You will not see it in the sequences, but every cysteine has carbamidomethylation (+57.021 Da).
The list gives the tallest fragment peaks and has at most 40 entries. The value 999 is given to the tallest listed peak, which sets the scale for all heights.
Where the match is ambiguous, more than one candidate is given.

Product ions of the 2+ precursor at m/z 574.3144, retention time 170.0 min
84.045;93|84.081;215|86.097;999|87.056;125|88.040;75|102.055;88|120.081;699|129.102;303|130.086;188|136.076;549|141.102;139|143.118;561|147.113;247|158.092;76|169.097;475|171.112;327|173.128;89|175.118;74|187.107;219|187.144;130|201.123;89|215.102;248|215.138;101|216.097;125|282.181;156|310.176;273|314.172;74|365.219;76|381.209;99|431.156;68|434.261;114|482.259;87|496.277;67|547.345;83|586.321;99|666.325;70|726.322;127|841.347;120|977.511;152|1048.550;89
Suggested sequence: VADDSILSLSK
P(correct): 0.99
Next best: none in contention
Formula: C49H86N12O19
Calculated mass: 1146.6132 Da
Precursor mass error: +0.9 ppm
Share of listed intensity explained: 42%
Cleavages seen: 5 of 10
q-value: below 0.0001
Precursor neutral mass: 1146.614 Da
Assignments:
  84.081 imm K-NH3
  86.097 imm L/I
  88.040 imm D
  129.102 y1-H2O
  130.086 y1-NH3
  143.118 a2
  147.113 y1
  171.112 b2
  434.261 y4
  547.345 y5
  977.511 y9
  1048.550 y10

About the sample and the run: The specimen is from Trichoplax sp. H2. Conditions of this sample: material: whole animals. Proteolysis: trypsin. The instrument in this experiment was Q Exactive; ions were fragmented by HCD.